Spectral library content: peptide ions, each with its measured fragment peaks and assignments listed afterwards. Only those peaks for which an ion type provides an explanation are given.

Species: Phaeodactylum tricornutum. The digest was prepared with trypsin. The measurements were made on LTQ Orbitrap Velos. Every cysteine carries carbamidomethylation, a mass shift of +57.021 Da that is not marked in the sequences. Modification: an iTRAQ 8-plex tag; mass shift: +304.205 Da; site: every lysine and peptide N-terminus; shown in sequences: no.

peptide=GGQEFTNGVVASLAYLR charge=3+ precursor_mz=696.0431
101.071 97 imm Q
102.055 132 imm E
136.076 69 imm Y
143.118 61 internal VA-CO
171.113 56 internal VA
172.072 60 internal NG
175.119 216 y1
273.118 70 internal TNG
305.210 89 intact tag
343.197 57 internal ASLA
362.232 67 b1
522.306 209 y4
547.314 260 b3
635.380 116 y5
676.354 541 b4
722.420 469 y6
793.457 809 y7
823.422 313 b5
892.525 999 y8
906.455 68 b6-H2O
924.467 141 b6
991.588 83 y9
1038.508 99 b7
1048.613 168 y10
1095.535 420 b8
1162.662 106 y11
1163.666 108 y11 13C
1177.565 68 b9-NH3
1194.601 146 b9
Estimated confidence: very strong